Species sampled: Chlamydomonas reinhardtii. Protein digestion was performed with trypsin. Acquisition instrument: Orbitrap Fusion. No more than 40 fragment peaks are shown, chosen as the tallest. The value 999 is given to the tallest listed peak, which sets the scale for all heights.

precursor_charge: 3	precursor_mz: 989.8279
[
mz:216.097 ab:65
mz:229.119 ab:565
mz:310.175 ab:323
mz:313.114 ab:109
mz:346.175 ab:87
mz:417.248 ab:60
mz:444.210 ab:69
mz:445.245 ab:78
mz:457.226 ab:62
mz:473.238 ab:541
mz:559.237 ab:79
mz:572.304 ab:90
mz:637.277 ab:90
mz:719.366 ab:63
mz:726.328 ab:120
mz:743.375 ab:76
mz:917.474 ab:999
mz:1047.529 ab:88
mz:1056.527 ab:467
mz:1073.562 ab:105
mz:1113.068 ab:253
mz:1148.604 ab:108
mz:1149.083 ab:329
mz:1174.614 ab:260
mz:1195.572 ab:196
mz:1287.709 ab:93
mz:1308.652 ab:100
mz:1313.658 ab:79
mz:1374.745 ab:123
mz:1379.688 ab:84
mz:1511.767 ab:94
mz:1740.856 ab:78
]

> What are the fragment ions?
| m/z | ion |
|---|---|
| 216.097 | internal-NT |
| 229.119 | b2 |
| 310.175 | y2 |
| 346.175 | internal-PTF |
| 444.210 | internal-IDNT |
| 445.245 | internal-VPTF |
| 457.226 | b4 |
| 473.238 | y3 |
| 572.304 | y4 |
| 719.366 | y5 |
| 726.328 | b7-NH3 |
| 917.474 | y7 |
| 1047.529 | y19-H2O++ |
| 1056.527 | y19++ |
| 1073.562 | y9 |
| 1113.068 | y20++ |
| 1148.604 | y21++ |
| 1174.614 | y10 |
| 1287.709 | y11 |
| 1313.658 | y24++ |
| 1374.745 | y12 |
| 1511.767 | y13 |
| 1740.856 | y15 |

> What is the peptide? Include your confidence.
IDIDNTALGNTVNDHSITGVPTFVYYK (firm)